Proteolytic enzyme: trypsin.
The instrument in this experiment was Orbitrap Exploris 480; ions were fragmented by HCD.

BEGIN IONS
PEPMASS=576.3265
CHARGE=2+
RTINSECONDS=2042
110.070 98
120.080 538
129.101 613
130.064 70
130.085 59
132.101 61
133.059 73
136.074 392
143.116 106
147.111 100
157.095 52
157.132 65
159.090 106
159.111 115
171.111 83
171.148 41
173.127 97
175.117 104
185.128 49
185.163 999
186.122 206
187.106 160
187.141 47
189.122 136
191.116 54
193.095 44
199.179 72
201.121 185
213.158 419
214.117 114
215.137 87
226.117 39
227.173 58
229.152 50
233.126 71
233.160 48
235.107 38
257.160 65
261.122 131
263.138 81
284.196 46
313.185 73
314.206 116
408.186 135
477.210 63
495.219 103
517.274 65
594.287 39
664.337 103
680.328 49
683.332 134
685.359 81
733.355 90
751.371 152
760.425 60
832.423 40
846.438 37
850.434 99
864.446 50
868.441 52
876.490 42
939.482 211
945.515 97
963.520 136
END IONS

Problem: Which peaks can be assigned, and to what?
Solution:
189.122: y2
683.332: y6
868.441: y8
939.482: y9
213.158: b2
284.196: b3
876.490: b8
963.520: b9
171.111: y2-H2O
850.434: y8-H2O
945.515: b9-H2O
185.163: a2
157.132: LA-CO internal
159.111: SV-CO internal
185.128: LA internal
186.122: GK internal
187.106: SV internal
233.126: PY-CO internal
235.107: FS internal
257.160: AGK internal
261.122: PY internal
408.186: PYF internal
495.219: PYFS internal
594.287: PYFSV internal
120.080: imm(F)
136.074: imm(Y)

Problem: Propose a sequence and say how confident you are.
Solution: VLAGKPYFSVA
How sure: 0.99

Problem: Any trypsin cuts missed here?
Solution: The peptide contains none.